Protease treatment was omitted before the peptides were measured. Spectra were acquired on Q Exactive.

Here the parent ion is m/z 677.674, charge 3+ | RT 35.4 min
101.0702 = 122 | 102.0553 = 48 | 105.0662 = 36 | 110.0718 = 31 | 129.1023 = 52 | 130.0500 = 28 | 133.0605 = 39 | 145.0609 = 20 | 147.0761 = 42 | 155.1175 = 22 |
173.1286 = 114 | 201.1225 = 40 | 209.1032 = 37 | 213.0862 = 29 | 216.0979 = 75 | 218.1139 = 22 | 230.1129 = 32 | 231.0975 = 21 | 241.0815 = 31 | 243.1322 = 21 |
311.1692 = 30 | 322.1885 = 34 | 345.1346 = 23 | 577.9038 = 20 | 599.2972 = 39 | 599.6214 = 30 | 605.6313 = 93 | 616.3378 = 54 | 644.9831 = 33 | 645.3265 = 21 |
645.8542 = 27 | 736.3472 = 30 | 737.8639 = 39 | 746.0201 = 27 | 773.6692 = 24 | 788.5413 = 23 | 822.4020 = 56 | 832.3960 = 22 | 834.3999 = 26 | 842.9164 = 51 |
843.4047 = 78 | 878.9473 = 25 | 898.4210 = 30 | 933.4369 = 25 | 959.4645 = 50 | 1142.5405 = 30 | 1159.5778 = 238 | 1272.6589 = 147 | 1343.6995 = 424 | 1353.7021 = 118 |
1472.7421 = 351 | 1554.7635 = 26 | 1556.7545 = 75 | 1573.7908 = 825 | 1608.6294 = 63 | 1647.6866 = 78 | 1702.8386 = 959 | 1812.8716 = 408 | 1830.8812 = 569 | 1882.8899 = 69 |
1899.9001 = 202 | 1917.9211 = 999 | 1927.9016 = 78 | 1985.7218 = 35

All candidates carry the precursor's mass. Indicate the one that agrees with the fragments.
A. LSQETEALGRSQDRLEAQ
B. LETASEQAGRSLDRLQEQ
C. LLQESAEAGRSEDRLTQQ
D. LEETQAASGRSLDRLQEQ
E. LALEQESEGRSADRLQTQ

Choice A (LSQETEALGRSQDRLEAQ). Matched ions (b and y): 13 for A, 5 for B, 4 for C, 4 for D and 3 for E.

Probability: 99%
Peak labels: 101.0702: Q immonium | 102.0553: E immonium | 130.0500: y1-NH3 | 147.0761: y1 | 173.1286: a2 | 201.1225: b2 | 213.0862: internal-ET-H2O | 216.0979: internal-SQ | 218.1139: y2 | 231.0975: internal-ET | 243.1322: internal-LE | 311.1692: b3-H2O | 616.3378: y5 | 842.9164: y15-H2O(2+) | 843.4047: y15-NH3(2+) | 959.4645: y17(2+) | 1159.5778: y10 | 1272.6589: y11 | 1343.6995: y12 | 1472.7421: y13 | 1556.7545: y14-NH3 | 1573.7908: y14 | 1702.8386: y15 | 1812.8716: y16-H2O | 1830.8812: y16 | 1899.9001: y17-H2O | 1917.9211: y17